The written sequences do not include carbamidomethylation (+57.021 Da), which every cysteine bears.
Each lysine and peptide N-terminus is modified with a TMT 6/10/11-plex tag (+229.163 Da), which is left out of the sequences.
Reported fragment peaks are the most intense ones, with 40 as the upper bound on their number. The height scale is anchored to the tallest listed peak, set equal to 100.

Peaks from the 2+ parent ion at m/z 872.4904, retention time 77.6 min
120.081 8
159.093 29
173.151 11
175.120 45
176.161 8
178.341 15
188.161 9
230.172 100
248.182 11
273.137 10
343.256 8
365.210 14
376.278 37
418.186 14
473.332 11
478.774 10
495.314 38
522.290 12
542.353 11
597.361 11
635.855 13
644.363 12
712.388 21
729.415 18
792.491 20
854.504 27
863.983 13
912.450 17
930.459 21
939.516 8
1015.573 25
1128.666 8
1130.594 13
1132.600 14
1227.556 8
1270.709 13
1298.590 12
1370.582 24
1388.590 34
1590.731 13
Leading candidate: LRDDVQSINWLR
Confidence in the match: 99%
Mass error: +1.8 ppm
Intensity explained: 45%
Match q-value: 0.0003
Observed mass: 1742.966 Da
Matched peaks:
120.081 8 n/a
159.093 29 W immonium
173.151 11 n/a
175.120 45 y1
176.161 8 n/a
178.341 15 n/a
188.161 9 n/a
230.172 100 intact tag
248.182 11 n/a
273.137 10 n/a
343.256 8 b1
365.210 14 n/a
376.278 37 n/a
418.186 14 n/a
473.332 11 n/a
478.774 10 b6++
495.314 38 n/a
522.290 12 b7++
542.353 11 n/a
597.361 11 b3-NH3
635.855 13 b9++
644.363 12 n/a
712.388 21 b4-NH3
729.415 18 b4
792.491 20 n/a
854.504 27 n/a
863.983 13 precursor-NH3++
912.450 17 n/a
930.459 21 n/a
939.516 8 b6-NH3
1015.573 25 y8
1128.666 8 n/a
1130.594 13 y9
1132.600 14 n/a
1227.556 8 n/a
1270.709 13 b9
1298.590 12 n/a
1370.582 24 n/a
1388.590 34 n/a
1590.731 13 n/a

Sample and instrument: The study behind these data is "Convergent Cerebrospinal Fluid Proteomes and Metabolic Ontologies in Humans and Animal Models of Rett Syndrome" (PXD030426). The study's record names Homo sapiens and Rattus norvegicus. The protein sample was treated with trypsin for digestion. MS2 spectra: HCD, acquired on Orbitrap Fusion Lumos.